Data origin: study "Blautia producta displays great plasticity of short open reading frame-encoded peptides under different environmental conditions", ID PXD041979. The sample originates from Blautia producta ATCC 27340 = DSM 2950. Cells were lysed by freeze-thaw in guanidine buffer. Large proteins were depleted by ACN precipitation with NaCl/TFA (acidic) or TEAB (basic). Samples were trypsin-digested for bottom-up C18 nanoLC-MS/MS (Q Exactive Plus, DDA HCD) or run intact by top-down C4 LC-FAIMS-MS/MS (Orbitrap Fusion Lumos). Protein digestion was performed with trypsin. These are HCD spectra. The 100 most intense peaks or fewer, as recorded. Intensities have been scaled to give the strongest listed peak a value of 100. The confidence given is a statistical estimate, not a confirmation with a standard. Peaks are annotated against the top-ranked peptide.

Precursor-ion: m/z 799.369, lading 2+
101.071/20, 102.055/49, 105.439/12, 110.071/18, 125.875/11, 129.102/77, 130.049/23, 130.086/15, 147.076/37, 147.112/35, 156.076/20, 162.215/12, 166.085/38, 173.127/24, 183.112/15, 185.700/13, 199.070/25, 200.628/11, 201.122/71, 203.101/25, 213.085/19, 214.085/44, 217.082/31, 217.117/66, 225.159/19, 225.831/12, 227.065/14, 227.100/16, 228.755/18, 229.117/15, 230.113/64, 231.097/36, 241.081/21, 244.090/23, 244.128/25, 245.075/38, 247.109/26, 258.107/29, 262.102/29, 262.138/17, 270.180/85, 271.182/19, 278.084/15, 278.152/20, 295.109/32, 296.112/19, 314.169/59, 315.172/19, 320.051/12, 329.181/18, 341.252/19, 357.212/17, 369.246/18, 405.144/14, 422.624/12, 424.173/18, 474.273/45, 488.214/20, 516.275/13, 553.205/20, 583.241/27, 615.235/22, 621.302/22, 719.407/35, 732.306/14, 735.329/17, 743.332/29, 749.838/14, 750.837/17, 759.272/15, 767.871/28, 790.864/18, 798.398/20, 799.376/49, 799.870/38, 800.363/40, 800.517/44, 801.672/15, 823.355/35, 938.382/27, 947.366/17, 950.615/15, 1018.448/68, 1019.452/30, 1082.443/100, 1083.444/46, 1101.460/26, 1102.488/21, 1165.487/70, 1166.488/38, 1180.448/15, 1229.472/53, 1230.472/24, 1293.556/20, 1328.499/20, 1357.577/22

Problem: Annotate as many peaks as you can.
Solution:
a2+ 129.102
y1-NH3+ 130.086
y1+ 147.112
b3+ 270.180
b3+ isotope 271.182
y2+ 278.152
a4+ 341.252
b4+ 369.246
y4+ 474.273
b5+ 516.275
y11-CH4SO++ 583.241
y11++ 615.235
y5+ 621.302
y14++ 749.838
prec-NH3++ 790.864
b9-CH4SO+ 798.398
y7+ 823.355
y8+ 938.382
y10-CH4SO+ 1018.448
y10-CH4SO+ isotope 1019.452
y10+ 1082.443
y10+ isotope 1083.444
y11+ 1229.472
y11+ isotope 1230.472

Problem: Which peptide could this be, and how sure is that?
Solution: VGIVM(ox)GSDSDM(ox)PVMK (0.99)

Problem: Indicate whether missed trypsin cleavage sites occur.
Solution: No site was missed.